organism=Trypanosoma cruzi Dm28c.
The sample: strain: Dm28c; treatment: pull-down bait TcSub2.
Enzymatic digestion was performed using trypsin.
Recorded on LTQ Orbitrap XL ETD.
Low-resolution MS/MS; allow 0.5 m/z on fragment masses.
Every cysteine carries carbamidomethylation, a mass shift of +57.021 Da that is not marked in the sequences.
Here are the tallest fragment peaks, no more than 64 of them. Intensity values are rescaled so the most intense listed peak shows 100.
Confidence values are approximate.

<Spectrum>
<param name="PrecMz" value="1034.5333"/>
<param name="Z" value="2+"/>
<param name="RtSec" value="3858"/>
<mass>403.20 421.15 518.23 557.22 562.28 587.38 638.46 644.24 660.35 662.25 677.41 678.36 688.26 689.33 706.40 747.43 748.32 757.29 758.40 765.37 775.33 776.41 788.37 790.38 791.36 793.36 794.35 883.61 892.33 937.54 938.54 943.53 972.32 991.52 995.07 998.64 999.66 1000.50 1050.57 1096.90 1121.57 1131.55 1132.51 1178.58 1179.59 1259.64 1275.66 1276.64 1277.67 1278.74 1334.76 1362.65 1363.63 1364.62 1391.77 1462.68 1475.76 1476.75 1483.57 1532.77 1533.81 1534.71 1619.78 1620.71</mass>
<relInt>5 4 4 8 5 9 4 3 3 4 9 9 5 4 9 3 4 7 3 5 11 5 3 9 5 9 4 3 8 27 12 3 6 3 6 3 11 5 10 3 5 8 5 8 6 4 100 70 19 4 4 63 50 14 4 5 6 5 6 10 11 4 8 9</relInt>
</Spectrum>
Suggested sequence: EGVYSGISPGAIFIDNSTIK
Estimated confidence: very high
Modifications: none | Elemental formula: C93H146N22O31 | Precursor error: -0.2 ppm | Share of listed intensity explained: 75% | Backbone bonds with an ion: 13 of 19 | From protein: 2-hydroxy-3-oxopropionate reductase (TCDM_06272, V5DD27) | Measured neutral mass: 2067.052 Da | Order not fixed by the main ion series: E1-Y4, S17-K20
Fragment matches:
mz,ion
421.15,a4
518.23,b5-H2O
562.28,y5
638.46,y12 2+
660.35,y6-NH3
677.41,y6
688.26,b7-H2O
706.40,b7
765.37,a8
775.33,b8-H2O
776.41,b8-H2O isotope
790.38,y7
791.36,y7 isotope
793.36,b8
794.35,b8 isotope
937.54,y8
938.54,y8 isotope
1050.57,y9
1121.57,y10
1131.55,b12
1132.51,b12 isotope
1178.58,y11
1179.59,y11 isotope
1275.66,y12
1276.64,y12 isotope
1362.65,y13
1363.63,y13 isotope
1391.77,b14
1475.76,y14
1476.75,y14 isotope
1532.77,y15
1533.81,y15 isotope
1619.78,y16
1620.71,b16